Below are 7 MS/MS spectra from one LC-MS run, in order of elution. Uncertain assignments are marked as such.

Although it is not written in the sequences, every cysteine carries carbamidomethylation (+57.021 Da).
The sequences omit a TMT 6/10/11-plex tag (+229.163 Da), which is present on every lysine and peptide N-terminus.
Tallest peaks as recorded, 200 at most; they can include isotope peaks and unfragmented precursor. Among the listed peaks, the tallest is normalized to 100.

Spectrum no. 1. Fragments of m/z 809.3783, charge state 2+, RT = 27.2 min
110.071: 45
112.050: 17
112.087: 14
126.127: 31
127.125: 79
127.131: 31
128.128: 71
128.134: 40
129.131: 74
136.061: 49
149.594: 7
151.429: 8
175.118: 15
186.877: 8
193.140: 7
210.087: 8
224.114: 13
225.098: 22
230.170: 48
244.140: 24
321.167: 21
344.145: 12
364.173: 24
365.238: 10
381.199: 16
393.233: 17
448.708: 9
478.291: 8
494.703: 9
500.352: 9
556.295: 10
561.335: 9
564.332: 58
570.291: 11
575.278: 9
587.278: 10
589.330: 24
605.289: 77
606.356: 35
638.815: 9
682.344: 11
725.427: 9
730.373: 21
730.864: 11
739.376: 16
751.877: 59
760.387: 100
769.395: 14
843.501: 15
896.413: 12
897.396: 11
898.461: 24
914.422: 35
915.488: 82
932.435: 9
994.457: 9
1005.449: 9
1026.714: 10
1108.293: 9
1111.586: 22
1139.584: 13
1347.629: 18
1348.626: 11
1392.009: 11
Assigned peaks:
175.12	y1 +R
393.23	b1 +Y
606.36	b3 +GR
915.49	b6 +PPD
1139.58	b8 +SH
570.29	b8++
638.82	b9++ +H
244.14	y2-H3PO4
381.20	y3-H3PO4
605.29	y5-H3PO4
914.42	y8-H3PO4
589.33	b3-NH3
898.46	b6-NH3
365.24	a1
1111.59	a8
760.39	precursor-H3PO4++
225.10	int. SH
110.07	immonium H
112.09	immonium R-NH3
230.17	intact tag
126.13	reporter
127.13	reporter
127.13	reporter
128.13	reporter
128.13	reporter
129.13	reporter
Leading candidate: YGRPPDSHHS[Phospho]R
Confidence: almost certain
Mods: phosphorylation on S10
Calculated monoisotopic mass: 1616.7412 Da
Mass error: +0.5 ppm
Protein: Serine/arginine-rich splicing factor 2 (SRSF2, Q01130)

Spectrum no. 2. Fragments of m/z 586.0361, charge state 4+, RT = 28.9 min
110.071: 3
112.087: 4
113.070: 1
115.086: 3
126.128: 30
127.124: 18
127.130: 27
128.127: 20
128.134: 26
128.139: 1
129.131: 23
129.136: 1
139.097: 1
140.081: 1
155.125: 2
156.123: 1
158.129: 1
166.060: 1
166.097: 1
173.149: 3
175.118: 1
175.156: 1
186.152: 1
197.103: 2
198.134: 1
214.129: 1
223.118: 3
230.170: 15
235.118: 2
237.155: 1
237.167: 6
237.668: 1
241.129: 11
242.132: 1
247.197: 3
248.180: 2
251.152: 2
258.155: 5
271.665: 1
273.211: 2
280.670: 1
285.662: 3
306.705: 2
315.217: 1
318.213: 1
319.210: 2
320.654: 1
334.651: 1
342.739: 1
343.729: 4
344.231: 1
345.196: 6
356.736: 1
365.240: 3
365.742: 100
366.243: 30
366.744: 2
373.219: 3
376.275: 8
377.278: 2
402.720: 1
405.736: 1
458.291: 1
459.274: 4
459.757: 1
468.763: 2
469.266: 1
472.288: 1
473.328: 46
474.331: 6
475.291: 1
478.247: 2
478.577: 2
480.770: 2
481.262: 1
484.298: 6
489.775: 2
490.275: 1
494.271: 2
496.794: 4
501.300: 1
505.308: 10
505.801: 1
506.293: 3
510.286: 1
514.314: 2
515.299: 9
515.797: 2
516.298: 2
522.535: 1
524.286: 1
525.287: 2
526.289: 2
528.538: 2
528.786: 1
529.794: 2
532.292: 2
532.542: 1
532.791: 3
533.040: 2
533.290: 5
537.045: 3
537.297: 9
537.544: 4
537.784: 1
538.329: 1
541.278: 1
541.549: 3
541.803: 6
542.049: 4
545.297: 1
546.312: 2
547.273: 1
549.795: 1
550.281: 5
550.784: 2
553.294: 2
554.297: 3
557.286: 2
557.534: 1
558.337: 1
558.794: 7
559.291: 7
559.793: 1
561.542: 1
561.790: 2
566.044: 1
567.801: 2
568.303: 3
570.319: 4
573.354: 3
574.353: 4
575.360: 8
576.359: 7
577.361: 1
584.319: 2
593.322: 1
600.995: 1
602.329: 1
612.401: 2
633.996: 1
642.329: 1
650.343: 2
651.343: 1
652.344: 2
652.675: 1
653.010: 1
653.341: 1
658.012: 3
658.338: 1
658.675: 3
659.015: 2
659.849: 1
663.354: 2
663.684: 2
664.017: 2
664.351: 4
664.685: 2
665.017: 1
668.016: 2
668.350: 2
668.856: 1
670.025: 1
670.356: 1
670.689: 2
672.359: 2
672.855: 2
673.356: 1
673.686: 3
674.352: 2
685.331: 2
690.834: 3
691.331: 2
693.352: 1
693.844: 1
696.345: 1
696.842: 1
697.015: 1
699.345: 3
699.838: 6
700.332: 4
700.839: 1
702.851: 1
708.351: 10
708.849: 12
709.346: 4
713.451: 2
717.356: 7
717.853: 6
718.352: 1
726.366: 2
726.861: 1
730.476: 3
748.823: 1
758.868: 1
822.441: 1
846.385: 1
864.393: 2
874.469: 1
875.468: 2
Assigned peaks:
376.28	y1 +K
473.33	y2 +P
237.17	y2++
315.22	y3++ +R
730.48	y4 +T
365.74	y4++
345.20	b1 +D
501.30	b2 +R
251.15	b2++
822.44	b5 +SPH
489.78	b6++ +R
533.29	b7++ +S
612.40	y3-NH3
306.71	y3-NH3++
713.45	y4-NH3
356.74	y4-H2O++
506.29	y7-H3PO4++
570.32	b3-H2O
285.66	b3-H2O++
402.72	b5-H2O++
480.77	b6-H2O++
481.26	b6-NH3++
524.29	b7-H2O++
567.80	b8-H3PO4++
561.54	precursor-H3PO4++++
235.12	int. PH
258.16	int. TR
110.07	immonium H
112.09	immonium R-NH3
230.17	intact tag
126.13	reporter
127.12	reporter
127.13	reporter
128.13	reporter
128.13	reporter
128.14	reporter
129.13	reporter
129.14	reporter
237.67	y2++ isotope
366.24	y4++ isotope
366.74	y4++ 2nd isotope
377.28	y1 isotope
474.33	y2 isotope
490.28	b6++ isotope
561.79	precursor-H3PO4++++ isotope
568.30	b8-H3PO4++ isotope
Leading candidate: DRSPHRSS[Phospho]PS[Phospho]DTRPK
Confidence: about even
Alternatives: DRS[Phospho]PHRSS[Phospho]PSDTRPK - less likely; DRS[Phospho]PHRSSPS[Phospho]DTRPK - less likely; DRS[Phospho]PHRS[Phospho]SPSDTRPK - less likely
These differ only in where the modification sits.
Protein: PHD finger protein 6 (PHF6, Q8IWS0)

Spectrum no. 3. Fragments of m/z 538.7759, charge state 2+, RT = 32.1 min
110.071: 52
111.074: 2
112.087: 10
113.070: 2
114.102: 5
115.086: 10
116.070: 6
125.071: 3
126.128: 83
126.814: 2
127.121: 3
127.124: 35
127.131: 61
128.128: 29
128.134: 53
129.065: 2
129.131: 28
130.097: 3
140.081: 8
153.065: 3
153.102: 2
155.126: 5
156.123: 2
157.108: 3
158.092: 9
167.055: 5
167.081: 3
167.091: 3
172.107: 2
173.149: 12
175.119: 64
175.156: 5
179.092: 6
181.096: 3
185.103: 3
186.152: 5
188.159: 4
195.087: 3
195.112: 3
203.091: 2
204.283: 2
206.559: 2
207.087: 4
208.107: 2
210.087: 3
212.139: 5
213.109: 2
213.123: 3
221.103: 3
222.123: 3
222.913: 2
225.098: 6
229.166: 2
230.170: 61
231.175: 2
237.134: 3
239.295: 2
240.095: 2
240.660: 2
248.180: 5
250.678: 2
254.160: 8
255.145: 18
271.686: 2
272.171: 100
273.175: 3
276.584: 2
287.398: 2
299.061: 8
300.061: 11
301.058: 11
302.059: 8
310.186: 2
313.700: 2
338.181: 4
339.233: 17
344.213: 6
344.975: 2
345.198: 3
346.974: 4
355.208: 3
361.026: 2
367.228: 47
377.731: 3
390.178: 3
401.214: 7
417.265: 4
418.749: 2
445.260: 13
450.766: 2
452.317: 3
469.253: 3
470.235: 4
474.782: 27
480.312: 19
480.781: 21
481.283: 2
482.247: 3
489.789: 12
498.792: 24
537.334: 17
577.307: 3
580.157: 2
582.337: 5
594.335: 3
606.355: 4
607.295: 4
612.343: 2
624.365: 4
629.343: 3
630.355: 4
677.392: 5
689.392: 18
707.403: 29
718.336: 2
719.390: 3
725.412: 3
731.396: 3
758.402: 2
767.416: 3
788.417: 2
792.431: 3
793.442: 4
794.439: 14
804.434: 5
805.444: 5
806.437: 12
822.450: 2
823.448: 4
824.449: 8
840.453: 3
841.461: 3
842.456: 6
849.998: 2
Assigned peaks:
175.12	y1 +R
272.17	y2 +P
367.23	b1 +H
480.31	b2 +L
624.37	b4 +GS
157.11	y1-H2O
158.09	y1-NH3
254.16	y2-H2O
255.15	y2-NH3
355.21	y3-H3PO4
612.34	y6-H3PO4
606.36	b4-H2O
707.40	b5-H3PO4
339.23	a1
452.32	a2
489.79	precursor-H3PO4++
110.07	immonium H
112.09	immonium R-NH3
230.17	intact tag
126.13	reporter
127.12	reporter
127.12	reporter
127.13	reporter
128.13	reporter
128.13	reporter
129.13	reporter
111.07	immonium H isotope
231.18	intact tag isotope
273.18	y2 isotope
Leading candidate: HLGST[Phospho]PR
Confidence: almost certain
Mods: phosphorylation on T5
Calculated monoisotopic mass: 1075.5378 Da
Mass error: -0.6 ppm
Protein: Pre-mRNA-splicing factor ATP-dependent RNA helicase PRP16 (DHX38, Q92620)

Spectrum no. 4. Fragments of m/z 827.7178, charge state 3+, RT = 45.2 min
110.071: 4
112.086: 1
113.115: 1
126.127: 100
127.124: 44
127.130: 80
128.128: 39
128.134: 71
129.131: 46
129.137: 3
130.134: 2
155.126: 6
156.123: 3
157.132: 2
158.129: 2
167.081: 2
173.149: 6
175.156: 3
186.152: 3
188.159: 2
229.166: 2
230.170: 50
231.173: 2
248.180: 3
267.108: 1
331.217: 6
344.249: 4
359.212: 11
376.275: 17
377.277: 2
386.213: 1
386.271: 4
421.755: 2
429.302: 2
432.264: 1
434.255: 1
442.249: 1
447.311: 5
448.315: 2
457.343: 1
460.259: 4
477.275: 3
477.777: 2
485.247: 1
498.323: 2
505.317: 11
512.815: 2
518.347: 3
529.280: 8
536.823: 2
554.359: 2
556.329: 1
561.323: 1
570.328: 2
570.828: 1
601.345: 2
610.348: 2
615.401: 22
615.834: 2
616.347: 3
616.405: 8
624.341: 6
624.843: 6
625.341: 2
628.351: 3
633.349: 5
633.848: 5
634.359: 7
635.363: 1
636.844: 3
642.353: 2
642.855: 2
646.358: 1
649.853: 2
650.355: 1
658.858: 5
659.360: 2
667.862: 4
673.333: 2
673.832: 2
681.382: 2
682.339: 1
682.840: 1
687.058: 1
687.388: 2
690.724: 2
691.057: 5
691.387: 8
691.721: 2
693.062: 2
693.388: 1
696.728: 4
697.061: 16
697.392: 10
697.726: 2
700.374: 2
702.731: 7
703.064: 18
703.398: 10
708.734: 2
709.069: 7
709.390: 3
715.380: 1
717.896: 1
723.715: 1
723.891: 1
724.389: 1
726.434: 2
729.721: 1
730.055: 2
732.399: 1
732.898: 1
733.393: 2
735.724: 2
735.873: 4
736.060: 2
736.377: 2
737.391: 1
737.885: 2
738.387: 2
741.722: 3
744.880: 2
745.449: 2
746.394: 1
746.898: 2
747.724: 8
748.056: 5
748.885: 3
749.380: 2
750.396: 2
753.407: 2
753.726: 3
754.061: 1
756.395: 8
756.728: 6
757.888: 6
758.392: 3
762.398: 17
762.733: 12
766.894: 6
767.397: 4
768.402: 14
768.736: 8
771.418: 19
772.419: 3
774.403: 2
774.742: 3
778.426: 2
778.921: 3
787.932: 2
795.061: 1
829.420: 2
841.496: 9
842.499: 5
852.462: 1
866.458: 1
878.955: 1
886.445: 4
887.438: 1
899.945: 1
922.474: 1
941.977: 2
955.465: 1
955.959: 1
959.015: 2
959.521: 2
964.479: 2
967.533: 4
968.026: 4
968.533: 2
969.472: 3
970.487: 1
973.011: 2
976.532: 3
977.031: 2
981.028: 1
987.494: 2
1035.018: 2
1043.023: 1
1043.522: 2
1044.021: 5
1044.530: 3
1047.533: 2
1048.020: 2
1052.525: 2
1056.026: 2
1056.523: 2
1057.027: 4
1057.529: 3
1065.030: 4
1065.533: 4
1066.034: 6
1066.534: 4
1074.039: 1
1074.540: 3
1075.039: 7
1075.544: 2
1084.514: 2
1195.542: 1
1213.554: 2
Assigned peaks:
376.28	y1 +K
505.32	y2 +E
634.36	y3 +E
771.42	y4 +H
386.21	y4++
886.45	y5 +D
359.21	b1 +E
460.26	b2 +T
616.35	y3-H2O
753.41	y4-H2O
969.47	y6-H3PO4
485.25	y6-H3PO4++
1084.51	y7-H3PO4
1213.55	y8-H3PO4
829.42	y10-H3PO4++
878.96	y11-H3PO4++
442.25	b2-H2O
529.28	b3-H3PO4
628.35	b4-H3PO4
715.38	b5-H3PO4
536.82	b6-H3PO4++
601.35	b7-H3PO4++
658.86	b8-H3PO4++
331.22	a1
432.26	a2
795.06	precursor-H3PO4+++
110.07	immonium H
230.17	intact tag
126.13	reporter
127.12	reporter
127.13	reporter
128.13	reporter
128.13	reporter
129.13	reporter
129.14	reporter
130.13	reporter
231.17	intact tag isotope
377.28	y1 isotope
635.36	y3 isotope
659.36	b8-H3PO4++ isotope
772.42	y4 isotope
Leading candidate: ETS[Phospho]VSKEDT[Phospho]DHEEK
Confidence: highly likely
Mods: phosphorylation on S3 and phosphorylation on T9
Calculated monoisotopic mass: 2480.1329 Da
Mass error: -0.6 ppm
Protein: PC4 and SFRS1-interacting protein (PSIP1, O75475)

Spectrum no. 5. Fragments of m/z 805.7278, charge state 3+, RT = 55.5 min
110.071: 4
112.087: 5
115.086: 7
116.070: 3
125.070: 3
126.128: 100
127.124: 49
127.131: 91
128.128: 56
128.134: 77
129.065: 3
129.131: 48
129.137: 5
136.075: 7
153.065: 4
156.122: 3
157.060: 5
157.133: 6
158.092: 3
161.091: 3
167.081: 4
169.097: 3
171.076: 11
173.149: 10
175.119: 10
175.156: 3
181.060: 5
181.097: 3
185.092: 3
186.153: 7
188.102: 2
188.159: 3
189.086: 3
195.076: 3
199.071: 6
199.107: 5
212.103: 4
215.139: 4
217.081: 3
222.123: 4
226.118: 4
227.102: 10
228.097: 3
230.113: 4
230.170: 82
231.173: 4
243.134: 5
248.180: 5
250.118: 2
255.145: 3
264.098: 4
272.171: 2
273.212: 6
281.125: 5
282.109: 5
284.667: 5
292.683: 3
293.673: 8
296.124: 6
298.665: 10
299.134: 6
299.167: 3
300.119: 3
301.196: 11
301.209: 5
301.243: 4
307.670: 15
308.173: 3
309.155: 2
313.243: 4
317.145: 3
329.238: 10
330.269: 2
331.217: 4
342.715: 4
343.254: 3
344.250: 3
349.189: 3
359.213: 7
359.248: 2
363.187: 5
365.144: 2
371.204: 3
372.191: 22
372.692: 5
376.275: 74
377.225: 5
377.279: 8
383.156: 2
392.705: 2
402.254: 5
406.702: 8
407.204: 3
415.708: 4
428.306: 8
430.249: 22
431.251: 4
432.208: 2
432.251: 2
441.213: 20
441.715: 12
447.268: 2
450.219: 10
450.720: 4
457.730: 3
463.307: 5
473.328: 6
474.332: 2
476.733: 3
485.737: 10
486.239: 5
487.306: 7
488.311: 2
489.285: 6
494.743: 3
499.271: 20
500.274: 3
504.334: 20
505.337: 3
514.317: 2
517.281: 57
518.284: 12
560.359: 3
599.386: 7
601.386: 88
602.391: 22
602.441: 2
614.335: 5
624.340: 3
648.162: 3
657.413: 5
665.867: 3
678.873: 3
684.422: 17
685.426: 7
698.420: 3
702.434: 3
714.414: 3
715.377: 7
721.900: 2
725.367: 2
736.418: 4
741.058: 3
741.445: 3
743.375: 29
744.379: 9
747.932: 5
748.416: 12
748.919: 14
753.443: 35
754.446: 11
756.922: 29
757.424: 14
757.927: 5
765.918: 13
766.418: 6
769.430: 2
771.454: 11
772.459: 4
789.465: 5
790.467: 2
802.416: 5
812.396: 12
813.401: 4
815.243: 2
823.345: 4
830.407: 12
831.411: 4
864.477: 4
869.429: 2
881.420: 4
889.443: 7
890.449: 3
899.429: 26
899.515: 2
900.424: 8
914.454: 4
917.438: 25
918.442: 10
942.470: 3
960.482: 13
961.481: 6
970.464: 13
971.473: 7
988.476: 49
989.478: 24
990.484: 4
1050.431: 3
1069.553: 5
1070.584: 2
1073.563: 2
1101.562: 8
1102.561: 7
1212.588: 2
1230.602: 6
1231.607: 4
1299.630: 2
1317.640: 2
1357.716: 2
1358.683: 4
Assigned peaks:
376.28	y1 +K
504.33	y2 +Q
601.39	y3 +P
301.20	y3++
869.43	y5 +ST[Phospho]
301.21	b1 +A
430.25	b2 +E
517.28	b3 +S
614.34	b4 +P
743.38	b5 +E
830.41	b6 +S
917.44	b7 +S
988.48	b8 +A
1101.56	b9 +I
1230.60	b10 +E
1317.64	b11 +S
359.25	y1-NH3
487.31	y2-NH3
292.68	y3-NH3++
684.42	y4-H3PO4
342.72	y4-H3PO4++
771.45	y5-H3PO4
899.52	y6-H3PO4
499.27	b3-H2O
725.37	b5-H2O
812.40	b6-H2O
899.43	b7-H2O
970.46	b8-H2O
1212.59	b10-H2O
1299.63	b11-H2O
273.21	a1
402.25	a2
489.29	a3
715.38	a5
802.42	a6
889.44	a7
960.48	a8
1073.56	a9
161.09	int. ST-CO
167.08	int. SP-H2O
171.08	int. ST-H2O
185.09	int. SP
189.09	int. ST
199.07	int. ES-H2O
199.11	int. PE-CO
212.10	int. TQ-H2O
215.14	int. IE-CO
217.08	int. ES
226.12	int. PQ
227.10	int. PE
230.11	int. TQ
243.13	int. IE
299.13	int. STQ-H2O
317.15	int. STQ
230.17	intact tag
126.13	reporter
127.12	reporter
127.13	reporter
128.13	reporter
128.13	reporter
129.13	reporter
129.14	reporter
231.17	intact tag isotope
377.28	y1 isotope
431.25	b2 isotope
488.31	y2-NH3 isotope
500.27	b3-H2O isotope
505.34	y2 isotope
518.28	b3 isotope
602.39	y3 isotope
685.43	y4-H3PO4 isotope
744.38	b5 isotope
772.46	y5-H3PO4 isotope
813.40	b6-H2O isotope
831.41	b6 isotope
890.45	a7 isotope
900.42	b7-H2O isotope
918.44	b7 isotope
961.48	a8 isotope
971.47	b8-H2O isotope
989.48	b8 isotope
990.48	b8 2nd isotope
1102.56	b9 isotope
1231.61	b10 isotope
Leading candidate: AESPESSAIESTQST[Phospho]PQK
Confidence: about even
Alternatives: AESPESSAIES[Phospho]TQSTPQK - less likely; AESPESSAIEST[Phospho]QSTPQK - less likely; AESPESSAIESTQS[Phospho]TPQK - less likely
These differ only in where the modification sits.
Protein: Sister chromatid cohesion protein PDS5 homolog B (PDS5B, Q9NTI5)

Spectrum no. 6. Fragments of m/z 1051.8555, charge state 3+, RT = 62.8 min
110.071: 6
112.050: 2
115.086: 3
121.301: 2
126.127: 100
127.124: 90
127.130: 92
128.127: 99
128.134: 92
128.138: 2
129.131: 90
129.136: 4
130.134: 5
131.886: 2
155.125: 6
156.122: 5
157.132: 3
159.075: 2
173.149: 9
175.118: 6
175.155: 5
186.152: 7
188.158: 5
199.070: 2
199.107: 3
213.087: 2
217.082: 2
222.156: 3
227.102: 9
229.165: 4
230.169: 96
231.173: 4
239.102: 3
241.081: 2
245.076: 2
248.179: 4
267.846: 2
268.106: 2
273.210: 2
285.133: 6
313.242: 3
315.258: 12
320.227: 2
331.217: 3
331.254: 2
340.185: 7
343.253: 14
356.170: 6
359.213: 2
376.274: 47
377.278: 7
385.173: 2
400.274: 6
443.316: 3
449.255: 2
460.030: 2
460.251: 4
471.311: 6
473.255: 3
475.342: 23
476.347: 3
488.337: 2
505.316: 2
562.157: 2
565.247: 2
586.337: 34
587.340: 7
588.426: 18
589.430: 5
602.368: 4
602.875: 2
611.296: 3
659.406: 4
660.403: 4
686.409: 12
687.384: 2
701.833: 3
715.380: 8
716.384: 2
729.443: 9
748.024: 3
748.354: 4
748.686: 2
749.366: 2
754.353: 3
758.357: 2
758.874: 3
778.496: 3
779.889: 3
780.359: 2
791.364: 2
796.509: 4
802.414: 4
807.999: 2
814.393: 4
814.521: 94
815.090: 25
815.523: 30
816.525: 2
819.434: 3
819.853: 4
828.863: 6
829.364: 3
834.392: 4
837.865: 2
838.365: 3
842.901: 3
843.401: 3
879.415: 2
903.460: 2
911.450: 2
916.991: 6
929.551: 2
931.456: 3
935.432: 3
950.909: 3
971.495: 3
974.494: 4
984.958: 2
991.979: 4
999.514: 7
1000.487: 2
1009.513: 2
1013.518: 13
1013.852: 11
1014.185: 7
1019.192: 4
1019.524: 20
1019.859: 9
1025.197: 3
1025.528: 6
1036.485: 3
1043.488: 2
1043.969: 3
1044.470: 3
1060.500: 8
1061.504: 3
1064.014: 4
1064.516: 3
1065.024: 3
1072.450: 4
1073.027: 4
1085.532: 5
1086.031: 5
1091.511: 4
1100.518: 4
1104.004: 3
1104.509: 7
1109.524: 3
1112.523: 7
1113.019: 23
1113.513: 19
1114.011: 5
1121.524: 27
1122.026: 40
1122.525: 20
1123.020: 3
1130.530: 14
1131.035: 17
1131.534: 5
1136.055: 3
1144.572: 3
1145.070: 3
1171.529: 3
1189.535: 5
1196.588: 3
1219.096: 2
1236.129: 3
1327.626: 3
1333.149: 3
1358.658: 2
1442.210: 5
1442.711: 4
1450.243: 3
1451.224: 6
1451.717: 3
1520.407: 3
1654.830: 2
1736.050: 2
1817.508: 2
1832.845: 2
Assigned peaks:
376.27	y1 +K
475.34	y2 +V
588.43	y3 +I
814.52	y5 +PE
929.55	y6 +D
343.25	b1 +L
400.27	b2 +G
471.31	b3 +A
586.34	b4 +D
715.38	b5 +E
802.41	b6 +S
931.46	b7 +E
1060.50	b8 +E
1189.54	b9 +E
701.83	b11++ +GR
779.89	b12++ +R
796.51	y5-H2O
974.49	y16-NH3++
1171.53	b9-H2O
842.90	b14-H3PO4++
1064.01	b19-H3PO4++
1104.00	b19-H2O++
1121.52	b20-H3PO4++
315.26	a1
443.32	a3
687.38	a5
903.46	a7
1019.19	precursor-H3PO4+++
199.07	int. ES-H2O
199.11	int. PE-CO
213.09	int. DP
217.08	int. ES
227.10	int. PE
245.08	int. DE
340.19	int. PEI
230.17	intact tag
126.13	reporter
127.12	reporter
127.13	reporter
128.13	reporter
128.13	reporter
128.14	reporter
129.13	reporter
129.14	reporter
130.13	reporter
231.17	intact tag isotope
377.28	y1 isotope
476.35	y2 isotope
587.34	b4 isotope
589.43	y3 isotope
716.38	b5 isotope
815.52	y5 isotope
816.53	y5 2nd isotope
843.40	b14-H3PO4++ isotope
1061.50	b8 isotope
1064.52	b19-H3PO4++ isotope
1065.02	b19-H3PO4++ 2nd isotope
1104.51	b19-H2O++ isotope
1122.03	b20-H3PO4++ isotope
1122.53	b20-H3PO4++ 2nd isotope
1123.02	b20-H3PO4++ 3rd isotope
Leading candidate: LGADESEEEGRRGS[Phospho]LSNAGDPEIVK
Confidence: more likely than not
Alternatives: LGADESEEEGRRGSLS[Phospho]NAGDPEIVK - less likely
These differ only in where the modification sits.
Protein: Nardilysin (NRDC, O43847)

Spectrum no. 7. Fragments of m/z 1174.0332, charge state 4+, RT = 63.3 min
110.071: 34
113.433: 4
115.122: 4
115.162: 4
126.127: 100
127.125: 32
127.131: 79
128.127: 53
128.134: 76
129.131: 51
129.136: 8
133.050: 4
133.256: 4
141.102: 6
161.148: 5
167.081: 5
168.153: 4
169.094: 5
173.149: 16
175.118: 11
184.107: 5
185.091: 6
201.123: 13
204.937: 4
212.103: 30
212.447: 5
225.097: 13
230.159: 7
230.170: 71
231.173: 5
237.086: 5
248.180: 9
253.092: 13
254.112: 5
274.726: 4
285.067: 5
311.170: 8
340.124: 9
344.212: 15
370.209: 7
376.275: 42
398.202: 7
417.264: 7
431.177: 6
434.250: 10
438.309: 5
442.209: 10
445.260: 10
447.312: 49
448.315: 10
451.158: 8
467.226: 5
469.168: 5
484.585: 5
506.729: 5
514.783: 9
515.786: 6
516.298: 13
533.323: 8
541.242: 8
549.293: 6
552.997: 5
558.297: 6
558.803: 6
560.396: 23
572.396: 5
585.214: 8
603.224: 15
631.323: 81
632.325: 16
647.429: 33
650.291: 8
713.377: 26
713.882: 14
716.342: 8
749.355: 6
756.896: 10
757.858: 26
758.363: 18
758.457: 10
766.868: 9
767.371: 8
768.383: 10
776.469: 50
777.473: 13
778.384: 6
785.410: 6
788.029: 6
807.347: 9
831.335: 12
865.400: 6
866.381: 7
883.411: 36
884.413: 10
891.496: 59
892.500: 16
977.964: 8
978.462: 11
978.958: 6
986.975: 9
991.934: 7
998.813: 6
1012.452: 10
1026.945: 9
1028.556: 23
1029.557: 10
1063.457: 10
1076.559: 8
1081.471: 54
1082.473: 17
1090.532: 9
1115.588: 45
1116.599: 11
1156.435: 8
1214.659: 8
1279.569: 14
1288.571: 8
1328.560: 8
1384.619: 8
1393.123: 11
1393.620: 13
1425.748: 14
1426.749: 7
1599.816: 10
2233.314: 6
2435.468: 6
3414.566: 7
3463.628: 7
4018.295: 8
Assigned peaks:
376.28	y1 +K
447.31	y2 +A
560.40	y3 +I
647.43	y4 +S
776.47	y5 +E
891.50	y6 +D
1028.56	y7 +H
514.78	y7++
1115.59	y8 +S
558.30	y8++
1214.66	y9 +V
1425.75	y11 +PN
713.38	y11++
756.90	y12++ +S
1599.82	y13 +S
344.21	b1 +N
445.26	b2 +T
516.30	b3 +A
631.32	b4 +D
768.38	b5 +H
883.41	b6 +D
442.21	b6++
1012.45	b7 +E
506.73	b7++
758.46	y5-H2O
549.29	y8-H2O++
865.40	b6-H2O
866.38	b6-NH3
1081.47	b8-H3PO4
541.24	b8-H3PO4++
716.34	b11-H3PO4++
766.87	b12-H3PO4++
807.35	b12-NH3++
986.98	b17-H3PO4++
1026.95	b17-H2O++
417.26	a2
167.08	int. PS-H2O
184.11	int. PN-CO
185.09	int. PS
201.12	int. IS
212.10	int. PN
225.10	int. SH
253.09	int. DH
311.17	int. PNV
340.12	int. SHD
398.20	int. SPNV
469.17	int. SHDE
650.29	int. PNVSHD
110.07	immonium H
230.17	intact tag
126.13	reporter
127.13	reporter
127.13	reporter
128.13	reporter
128.13	reporter
129.13	reporter
129.14	reporter
231.17	intact tag isotope
448.32	y2 isotope
558.80	y8++ isotope
632.33	b4 isotope
713.88	y11++ isotope
767.37	b12-H3PO4++ isotope
777.47	y5 isotope
884.41	b6 isotope
892.50	y6 isotope
1029.56	y7 isotope
1082.47	b8-H3PO4 isotope
1116.60	y8 isotope
1426.75	y11 isotope
Leading candidate: NTADHDES[Phospho]PPRTPTGNAPSSES[Phospho]DIDISSPNVSHDESIAK
Confidence: less likely
Alternatives: NTADHDES[Phospho]PPRTPT[Phospho]GNAPSSESDIDISSPNVSHDESIAK - less likely; NTADHDES[Phospho]PPRTPTGNAPS[Phospho]SESDIDISSPNVSHDESIAK - less likely; NTADHDES[Phospho]PPRTPTGNAPSS[Phospho]ESDIDISSPNVSHDESIAK - less likely
These differ only in where the modification sits.
Protein: Histone acetyltransferase KAT7 (KAT7, O95251)

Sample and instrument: In terms of species, the sample is from Homo sapiens. Conditions of this sample: strain: HuCCT1; material: biliary tract cancer cells; extract: IMAC phosphopeptide enrichment. Proteolysis: trypsin. For these measurements the instrument was Q Exactive.